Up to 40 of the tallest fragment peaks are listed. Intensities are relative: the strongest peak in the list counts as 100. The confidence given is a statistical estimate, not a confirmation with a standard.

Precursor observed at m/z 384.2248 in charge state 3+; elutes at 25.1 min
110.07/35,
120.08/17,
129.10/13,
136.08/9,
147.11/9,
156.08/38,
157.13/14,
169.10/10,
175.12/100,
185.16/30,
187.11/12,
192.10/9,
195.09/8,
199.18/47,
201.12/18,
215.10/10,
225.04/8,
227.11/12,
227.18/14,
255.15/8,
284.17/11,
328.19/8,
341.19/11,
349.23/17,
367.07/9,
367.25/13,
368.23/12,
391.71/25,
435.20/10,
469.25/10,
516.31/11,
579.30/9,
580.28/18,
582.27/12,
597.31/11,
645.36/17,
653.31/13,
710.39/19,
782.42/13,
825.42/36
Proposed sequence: LLVDIQQGHK [secure]
PTMs: none | Chemical formula: C51H87N15O15 | Monoisotopic mass: 1149.6506 Da | Mass error: +1.7 ppm | Share of listed intensity explained: 34% | Order not fixed by the main ion series: none
Fragment matches: 147.11: y1, 284.17: y2, 341.19: y3, 469.25: y4, 597.31: y5, 710.39: y6, 825.42: y7, 227.18: b2, 129.10: y1-H2O, 580.28: y5-NH3, 199.18: a2, 328.19: LVD internal, 110.07: immonium H

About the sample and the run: Protease: trypsin. Instrument: Q Exactive; fragmentation: HCD.